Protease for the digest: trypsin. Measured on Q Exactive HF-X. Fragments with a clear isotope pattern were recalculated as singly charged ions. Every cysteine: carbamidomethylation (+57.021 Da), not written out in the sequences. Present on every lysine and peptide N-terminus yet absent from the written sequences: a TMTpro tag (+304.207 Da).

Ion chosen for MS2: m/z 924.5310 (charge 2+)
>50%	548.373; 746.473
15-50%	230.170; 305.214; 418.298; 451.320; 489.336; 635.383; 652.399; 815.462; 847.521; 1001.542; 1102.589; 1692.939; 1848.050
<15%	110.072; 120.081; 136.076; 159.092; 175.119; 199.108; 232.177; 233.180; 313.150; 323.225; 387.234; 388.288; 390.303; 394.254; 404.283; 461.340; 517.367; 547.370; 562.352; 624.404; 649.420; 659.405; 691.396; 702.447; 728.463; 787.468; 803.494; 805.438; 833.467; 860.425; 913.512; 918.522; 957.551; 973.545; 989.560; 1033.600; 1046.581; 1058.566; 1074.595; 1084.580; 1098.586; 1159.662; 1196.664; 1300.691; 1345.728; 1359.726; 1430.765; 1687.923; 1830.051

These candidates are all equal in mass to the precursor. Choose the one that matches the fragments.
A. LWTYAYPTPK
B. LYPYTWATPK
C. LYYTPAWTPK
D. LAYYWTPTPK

The answer is LAYYWTPTPK, option D. Tally of matched b and y ions: 8 for A, 6 for B, 6 for C and 16 for D.

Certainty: high, 99%
Matched peaks:
548.373 → y_2
746.473 → y_4
815.462 → b_4
418.298 → b_1
652.399 → b_3
489.336 → b_2
1848.050 → prec
1102.589 → b_6
847.521 → y_5
1001.542 → b_5
305.214 → intact tag
451.320 → y_1
390.303 → a_1
973.545 → a_5
787.468 → a_4
1033.600 → y_6
624.404 → a_3
649.420 → y_3
1084.580 → b_6-H2O
1300.691 → b_8
1196.664 → y_7
728.463 → y_4-H2O
136.076 → immonium Y
1074.595 → a_6
159.092 → immonium W
1430.765 → y_9
461.340 → a_2
1359.726 → y_8
199.108 → internal TP